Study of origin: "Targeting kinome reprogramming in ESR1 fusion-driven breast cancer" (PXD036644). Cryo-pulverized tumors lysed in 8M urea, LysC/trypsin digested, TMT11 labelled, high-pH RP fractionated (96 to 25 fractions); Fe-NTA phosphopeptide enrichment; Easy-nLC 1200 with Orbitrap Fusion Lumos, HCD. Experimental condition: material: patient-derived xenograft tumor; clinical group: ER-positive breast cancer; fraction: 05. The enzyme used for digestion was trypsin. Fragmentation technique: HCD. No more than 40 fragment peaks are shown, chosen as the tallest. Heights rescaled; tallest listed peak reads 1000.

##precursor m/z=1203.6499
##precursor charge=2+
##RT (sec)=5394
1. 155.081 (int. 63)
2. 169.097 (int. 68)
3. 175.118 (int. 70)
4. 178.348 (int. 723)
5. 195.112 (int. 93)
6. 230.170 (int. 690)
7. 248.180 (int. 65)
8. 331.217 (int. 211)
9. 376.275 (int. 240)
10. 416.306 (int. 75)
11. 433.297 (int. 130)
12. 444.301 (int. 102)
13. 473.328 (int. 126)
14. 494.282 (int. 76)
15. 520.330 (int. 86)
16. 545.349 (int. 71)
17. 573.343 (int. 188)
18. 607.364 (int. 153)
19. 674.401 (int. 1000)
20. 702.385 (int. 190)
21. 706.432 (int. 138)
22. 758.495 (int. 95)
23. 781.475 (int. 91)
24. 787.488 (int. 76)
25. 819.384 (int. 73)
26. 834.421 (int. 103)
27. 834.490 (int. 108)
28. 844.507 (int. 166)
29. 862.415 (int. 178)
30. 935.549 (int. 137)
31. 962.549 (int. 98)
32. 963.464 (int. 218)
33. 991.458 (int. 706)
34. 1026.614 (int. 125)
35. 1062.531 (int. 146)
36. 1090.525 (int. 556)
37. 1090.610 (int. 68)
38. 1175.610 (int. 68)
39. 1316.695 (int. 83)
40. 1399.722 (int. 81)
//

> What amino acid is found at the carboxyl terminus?
It is lysine (K).

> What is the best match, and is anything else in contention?
[TMT6plex]-TIEEC[Carbamidomethyl]EVILM[Oxidation]VGLPGSGK[TMT6plex]
Confidence: very strong, 99%
Also possible: none

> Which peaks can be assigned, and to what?
376.275 -> y1; 433.297 -> y2; 520.330 -> y3; 674.401 -> y5; 787.488 -> y6; 844.507 -> y7; 1090.610 -> y9; 331.217 -> b1; 444.301 -> b2; 573.343 -> b3; 702.385 -> b4; 862.415 -> b5; 991.458 -> b6; 1090.525 -> b7; 1316.695 -> b9; 1026.614 -> y9-CH4SO; 1399.722 -> b10-CH4SO; 416.306 -> a2; 545.349 -> a3; 834.421 -> a5; 963.464 -> a6; 1062.531 -> a7; 155.081 -> internal-PG; 230.170 -> tag ion